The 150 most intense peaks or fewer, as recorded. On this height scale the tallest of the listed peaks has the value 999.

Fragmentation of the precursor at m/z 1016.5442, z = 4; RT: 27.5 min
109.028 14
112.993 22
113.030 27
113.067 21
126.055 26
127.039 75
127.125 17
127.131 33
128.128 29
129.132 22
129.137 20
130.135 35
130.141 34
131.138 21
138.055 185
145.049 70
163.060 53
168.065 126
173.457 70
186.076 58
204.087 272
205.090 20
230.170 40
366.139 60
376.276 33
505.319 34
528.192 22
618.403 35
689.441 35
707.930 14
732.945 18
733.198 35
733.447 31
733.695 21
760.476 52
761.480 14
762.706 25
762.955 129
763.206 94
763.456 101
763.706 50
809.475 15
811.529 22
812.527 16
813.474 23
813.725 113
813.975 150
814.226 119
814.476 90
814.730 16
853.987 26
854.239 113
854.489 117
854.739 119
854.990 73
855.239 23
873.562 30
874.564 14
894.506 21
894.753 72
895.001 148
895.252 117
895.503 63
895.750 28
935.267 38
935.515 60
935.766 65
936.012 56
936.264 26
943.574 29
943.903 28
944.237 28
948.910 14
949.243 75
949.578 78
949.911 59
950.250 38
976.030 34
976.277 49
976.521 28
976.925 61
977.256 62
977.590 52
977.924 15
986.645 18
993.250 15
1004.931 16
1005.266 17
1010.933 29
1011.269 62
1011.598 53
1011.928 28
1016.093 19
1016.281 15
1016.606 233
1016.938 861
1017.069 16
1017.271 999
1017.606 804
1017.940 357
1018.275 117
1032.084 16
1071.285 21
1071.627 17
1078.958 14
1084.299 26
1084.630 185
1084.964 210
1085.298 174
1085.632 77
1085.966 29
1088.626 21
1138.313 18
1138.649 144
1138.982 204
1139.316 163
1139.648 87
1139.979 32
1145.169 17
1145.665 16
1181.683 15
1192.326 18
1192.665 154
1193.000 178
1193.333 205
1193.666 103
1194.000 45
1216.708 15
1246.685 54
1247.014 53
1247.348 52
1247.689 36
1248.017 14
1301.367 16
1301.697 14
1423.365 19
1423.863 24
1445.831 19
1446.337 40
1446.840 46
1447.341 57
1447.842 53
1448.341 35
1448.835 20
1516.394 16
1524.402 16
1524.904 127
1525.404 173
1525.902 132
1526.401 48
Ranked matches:
1. [TMT6plex]-NLEK[TMT6plex]N[Glycan:HexNAc2Hex5]STK[TMT6plex]QEILAALEK[TMT6plex] via the M+1 peak: highly likely, 90%
Modifications: a TMT 6/10/11-plex tag on the N-terminus, a TMT 6/10/11-plex tag on K4, an N-glycan of composition HexNAc2Hex5 on N5, a TMT 6/10/11-plex tag on K8 and a TMT 6/10/11-plex tag on K17; Theoretical neutral mass: 4061.1324 Da; Cleavages seen: 7 of 16; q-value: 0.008; Observed mass: 4062.148 Da (M+1 peak); Stretches of unproven order: N1-E10
Marked peaks: 127.125 is tag reporter; 127.131 is tag reporter; 128.128 is tag reporter; 129.132 is tag reporter; 129.137 is tag reporter; 130.135 is tag reporter; 130.141 is tag reporter; 131.138 is tag reporter; 138.055 is HexNAc fragment oxonium; 168.065 is HexNAc-2H2O oxonium; 186.076 is HexNAc-H2O oxonium; 204.087 is HexNAc oxonium; 205.090 is HexNAc oxonium iso1; 230.170 is cleaved tag; 366.139 is HexHexNAc oxonium; 376.276 is y1; 505.319 is y2; 528.192 is Hex2HexNAc oxonium; 618.403 is y3; 689.441 is y4; 760.476 is y5; 761.480 is y5 iso1; 762.955 is Y1(4+); 763.206 is Y1(4+) iso1; 763.456 is Y1(4+) iso2; 763.706 is Y1(4+) iso3; 813.725 is Y2(4+); 813.975 is Y2(4+) iso1; 814.226 is Y2(4+) iso2; 814.476 is Y2(4+) iso3; 854.239 is Y3(4+); 854.489 is Y3(4+) iso1; 854.739 is Y3(4+) iso2; 854.990 is Y3(4+) iso3; 873.562 is y6; 874.564 is y6 iso1; 894.753 is Y4(4+); 895.001 is Y4(4+) iso1; 895.252 is Y4(4+) iso2; 895.503 is Y4(4+) iso3; 935.267 is Y5(4+); 935.515 is Y5(4+) iso1; 935.766 is Y5(4+) iso2; 936.012 is Y5(4+) iso3; 949.243 is Y0(3+); 949.578 is Y0(3+) iso1; 949.911 is Y0(3+) iso2; 950.250 is Y0(3+) iso3; 986.645 is y7; 1084.630 is Y2(3+); 1084.964 is Y2(3+) iso1; 1085.298 is Y2(3+) iso2; 1085.632 is Y2(3+) iso3; 1138.649 is Y3(3+); 1138.982 is Y3(3+) iso1; 1139.316 is Y3(3+) iso2; 1139.648 is Y3(3+) iso3; 1192.665 is Y4(3+); 1193.000 is Y4(3+) iso1; 1193.333 is Y4(3+) iso2; 1193.666 is Y4(3+) iso3; 1246.685 is Y5(3+); 1247.014 is Y5(3+) iso1; 1247.348 is Y5(3+) iso2; 1247.689 is Y5(3+) iso3; 1423.365 is Y0(2+); 1423.863 is Y0(2+) iso1; 1524.904 is Y1(2+); 1525.404 is Y1(2+) iso1; 1525.902 is Y1(2+) iso2; 1526.401 is Y1(2+) iso3

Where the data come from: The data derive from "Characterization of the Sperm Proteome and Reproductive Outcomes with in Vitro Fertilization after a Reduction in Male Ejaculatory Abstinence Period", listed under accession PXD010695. The analysed material came from Homo sapiens. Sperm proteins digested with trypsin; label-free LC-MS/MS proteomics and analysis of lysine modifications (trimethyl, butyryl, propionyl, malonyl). Conditions of this sample: material: sperm from semen; clinical group: normal. Proteins were digested with trypsin. Mass spectrometer: Orbitrap Fusion. Fragmentation method: HCD.